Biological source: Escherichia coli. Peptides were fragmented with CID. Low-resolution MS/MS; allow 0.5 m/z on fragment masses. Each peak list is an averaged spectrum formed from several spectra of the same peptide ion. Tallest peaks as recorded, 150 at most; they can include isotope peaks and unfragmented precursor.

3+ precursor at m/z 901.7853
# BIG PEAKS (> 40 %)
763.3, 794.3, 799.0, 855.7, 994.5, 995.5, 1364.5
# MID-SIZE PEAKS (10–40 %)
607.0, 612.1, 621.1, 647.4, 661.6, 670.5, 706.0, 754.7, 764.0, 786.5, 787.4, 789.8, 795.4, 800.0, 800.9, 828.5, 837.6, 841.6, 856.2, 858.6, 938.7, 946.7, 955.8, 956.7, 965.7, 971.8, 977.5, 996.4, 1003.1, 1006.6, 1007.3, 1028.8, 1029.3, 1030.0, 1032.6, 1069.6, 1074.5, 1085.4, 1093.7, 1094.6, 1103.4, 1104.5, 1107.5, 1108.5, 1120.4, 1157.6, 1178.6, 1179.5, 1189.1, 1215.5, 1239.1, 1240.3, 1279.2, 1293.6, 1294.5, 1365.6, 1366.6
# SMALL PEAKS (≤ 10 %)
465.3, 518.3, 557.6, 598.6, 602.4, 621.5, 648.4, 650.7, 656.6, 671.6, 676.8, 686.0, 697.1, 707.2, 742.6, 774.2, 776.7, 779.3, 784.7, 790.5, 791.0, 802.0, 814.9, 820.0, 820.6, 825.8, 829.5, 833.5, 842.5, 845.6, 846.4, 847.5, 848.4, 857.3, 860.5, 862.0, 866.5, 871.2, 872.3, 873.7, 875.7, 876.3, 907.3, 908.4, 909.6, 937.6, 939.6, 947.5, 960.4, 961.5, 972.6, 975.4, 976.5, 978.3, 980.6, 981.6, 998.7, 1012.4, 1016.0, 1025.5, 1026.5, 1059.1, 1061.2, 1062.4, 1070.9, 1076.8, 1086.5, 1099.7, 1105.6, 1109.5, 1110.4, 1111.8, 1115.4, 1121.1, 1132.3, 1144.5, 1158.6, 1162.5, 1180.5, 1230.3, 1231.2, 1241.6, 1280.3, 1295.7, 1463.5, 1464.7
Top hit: LITHTFDFQHVADAISLFEQDQK
Match probability: 99%
Could also be: none
Elemental formula: C123H183N31O38
Monoisotopic mass: 2702.3340 Da
Matched intensity: 45%
From protein: Starvation-sensing protein RspB (rspB, P38105)
Residues: 306-328
Order taken from the database: T3-H4, F6-D7, D21-Q22
Ion assignments:
- b4, 465.3
- y4, 518.3
- b10²⁺, 621.1
- y11²⁺ or y5, 647.4
- b11²⁺, 670.5
- b12²⁺, 706.0
- b13²⁺, 763.3
- y6, 794.3
- y6+i, 795.4
- b14²⁺, 799.0
- b7, 828.5
- b7+i, 829.5
- b15²⁺, 855.7
- y7, 907.3
- y7+i, 908.4
- y16²⁺, 938.7
- b8, 975.4
- y8, 994.5
- y8+i, 995.5
- b18²⁺, 1029.3
- y18²⁺, 1069.6
- b19²⁺, 1093.7
- b9, 1103.4
- b9+i, 1104.5
- y9, 1107.5
- y9+i, 1108.5
- b20²⁺, 1157.6
- y10, 1178.6
- y10+i, 1179.5
- y21²⁺, 1239.1
- b22²⁺, 1279.2
- y11, 1293.6
- y11+i, 1294.5
- y12, 1364.5
- y12+i, 1365.6